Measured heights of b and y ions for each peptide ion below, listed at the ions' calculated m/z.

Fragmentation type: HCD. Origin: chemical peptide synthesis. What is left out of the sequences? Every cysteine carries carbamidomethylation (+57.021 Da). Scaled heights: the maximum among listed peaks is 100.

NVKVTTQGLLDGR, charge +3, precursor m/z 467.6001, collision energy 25
175.119	2	y1
214.119	14	b2
230.629	11	y4(2+)
232.140	42	y2
347.167	49	y3
379.711	2	y7(2+)
414.732	15	b8(2+)
460.251	100	y4
542.330	7	b5
573.336	20	y5
594.341	38	y11(2+)
630.357	88	y6
643.377	11	b6
758.416	10	y7
771.436	2	b7
828.457	28	b8
941.541	7	b9

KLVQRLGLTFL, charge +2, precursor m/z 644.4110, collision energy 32
132.102	12	y1
242.186	21	b2
279.170	58	y2
341.255	12	b3
380.218	7	y3
398.264	6	b7(2+)
454.806	21	b8(2+)
469.313	4	b4
505.329	70	b9(2+)
578.864	61	b10(2+)
625.414	12	b5
738.498	12	b6
795.520	9	b7
819.509	15	y7
908.604	27	b8
947.567	42	y8
1009.652	22	b9
1046.636	100	y9
1156.720	6	b10
1159.720	58	y10

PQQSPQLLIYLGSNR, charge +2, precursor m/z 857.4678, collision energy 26
226.119	50	b2
354.177	39	b3
433.215	22	y4
441.209	44	b4
546.299	17	y5
637.367	11	y11(2+)
709.363	44	y6
779.405	11	b7
822.447	28	y7
892.489	11	b8
935.531	28	y8
1005.573	17	b9
1048.615	11	y9
1273.726	100	y11
1281.720	6	b11
1360.758	50	y12
1488.817	50	y13

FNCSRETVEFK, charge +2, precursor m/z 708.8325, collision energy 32
147.113	41	y1
262.119	10	b2
294.181	67	y2
422.149	1	b3
423.224	9	y3
448.190	5	b7(2+)
497.724	3	b8(2+)
522.292	3	y4
562.245	4	b9(2+)
578.277	5	y9(2+)
623.340	3	y5
635.298	12	y10(2+)
665.282	4	b5
794.325	4	b6
895.373	14	b7
908.484	1	y7
994.441	23	b8
1123.484	100	b9
1155.546	9	y9
1269.589	3	y10
1270.552	22	b10

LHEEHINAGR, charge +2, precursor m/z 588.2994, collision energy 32
175.119	9	y1
232.140	8	y2
251.150	78	b2
303.178	9	y3
380.193	24	b3
417.220	18	y4
463.228	9	y8(2+)
509.235	10	b4
530.305	16	y5
531.757	99	y9(2+)
646.294	9	b5
667.363	30	y6
759.378	5	b6
796.406	34	y7
925.449	100	y8

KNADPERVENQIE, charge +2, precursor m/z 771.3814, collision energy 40
148.060	19	y1
243.145	12	b2
261.145	8	y2
314.182	10	b3
406.206	2	b7(2+)
429.209	38	b4
503.246	1	y4
520.262	6	b9(2+)
577.283	10	b10(2+)
641.313	6	b11(2+)
655.305	2	b6
811.406	6	b7
887.458	9	y7
910.474	2	b8
1016.501	2	y8
1039.517	9	b9
1113.553	100	y9
1153.560	15	b10
1228.580	3	y10
1281.618	5	b11
1299.618	4	y11
1413.661	6	y12

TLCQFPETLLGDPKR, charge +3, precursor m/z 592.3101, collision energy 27
175.119	7	y1
200.637	4	y3(2+)
215.139	29	b2
343.203	6	y6(2+)
375.170	9	b3
399.745	1	y7(2+)
400.267	31	y3
450.269	2	y8(2+)
503.228	4	b4
563.317	57	y10(2+)
572.315	39	y5
636.851	63	y11(2+)
650.297	7	b5
685.399	22	y6
700.880	21	y12(2+)
780.896	100	y13(2+)
798.483	7	y7
837.438	2	y14(2+)
876.392	6	b7
899.531	9	y8
977.440	2	b8
1125.626	34	y10
1272.695	6	y11

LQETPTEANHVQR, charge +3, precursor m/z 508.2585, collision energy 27
175.119	3	y1
242.150	37	b2
303.178	4	y2
362.696	2	y6(2+)
371.193	6	b3
402.246	4	y3
427.217	3	y7(2+)
472.240	2	b4
477.741	5	y8(2+)
526.268	100	y9(2+)
539.305	4	y4
576.791	31	y10(2+)
641.313	50	y11(2+)
653.348	5	y5
705.342	6	y12(2+)
724.385	5	y6
853.427	3	y7
954.475	2	y8
1051.528	6	y9

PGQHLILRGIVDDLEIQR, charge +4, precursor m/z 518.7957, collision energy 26
175.119	4	y1
208.634	5	y3(2+)
267.145	3	b5(2+)
273.156	1	y4(2+)
303.178	15	y2
323.687	1	b6(2+)
329.698	3	y5(2+)
395.580	2	b11(3+)
416.262	40	y3
420.199	4	b4
433.923	5	b12(3+)
472.265	21	b13(3+)
533.283	2	b5
543.333	5	b10(2+)
545.304	46	y4
552.974	2	b15(3+)
592.867	5	b11(2+)
650.380	8	b12(2+)
658.388	4	y5
659.041	3	y17(3+)
707.894	100	b13(2+)
713.904	4	y12(2+)
764.436	28	b14(2+)
770.446	6	y13(2+)
773.415	2	y6
826.988	1	y14(2+)
828.957	16	b15(2+)

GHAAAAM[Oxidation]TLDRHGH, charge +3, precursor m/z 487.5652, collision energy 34
156.077	35	y1
195.088	100	b2
213.098	18	y2
253.633	5	y4(2+)
266.125	28	b3
313.639	3	b7(2+)
337.162	8	b4
350.157	5	y3
367.688	3	y6(2+)
408.199	8	b5
418.212	5	y7(2+)
479.236	14	b6
491.730	4	y8(2+)
506.258	11	y4
527.248	7	y9(2+)
556.269	2	b11(2+)
562.767	6	y10(2+)
598.285	8	y11(2+)
621.285	19	y5
624.799	4	b12(2+)
626.271	3	b7
633.804	20	y12(2+)
653.309	1	b13(2+)
727.319	1	b8
734.369	12	y6
835.417	18	y7
982.452	3	y8
1053.489	1	y9
1111.531	2	b11

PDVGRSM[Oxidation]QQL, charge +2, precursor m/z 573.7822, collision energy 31
132.102	22	y1
213.087	100	b2
312.155	17	b3
380.176	17	b7(2+)
444.206	20	b8(2+)
508.235	34	b9(2+)
759.345	21	b7
835.409	40	y7
887.404	48	b8
934.477	36	y8
1049.504	36	y9

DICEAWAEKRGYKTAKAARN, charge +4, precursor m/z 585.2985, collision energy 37
133.061	20	y1
229.118	38	b2
280.169	7	y5(2+)
289.162	3	y2
315.688	4	y6(2+)
360.199	13	y3
366.212	12	y7(2+)
389.149	14	b3
430.259	3	y8(2+)
431.236	52	y4
455.269	9	y12(3+)
521.962	18	y14(3+)
540.301	8	y10(2+)
559.331	34	y5
583.988	53	y15(3+)
607.667	72	y16(3+)
618.352	12	y11(2+)
630.368	33	y6
650.682	39	y17(3+)
660.332	13	b17(3+)
682.399	46	y12(2+)
704.025	73	y18(3+)
731.416	33	y7
746.921	34	y13(2+)
782.439	100	y14(2+)
859.511	7	y8
875.479	69	y15(2+)
910.998	62	y16(2+)
975.519	11	y17(2+)
1079.596	5	y10

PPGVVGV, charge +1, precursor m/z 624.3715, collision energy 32
118.086	1	y1
175.108	3	y2
195.113	6	b2
252.134	18	b3
274.176	12	y3
351.203	100	b4
373.245	2	y4
430.266	2	y5
450.271	71	b5
507.293	14	b6
527.319	73	y6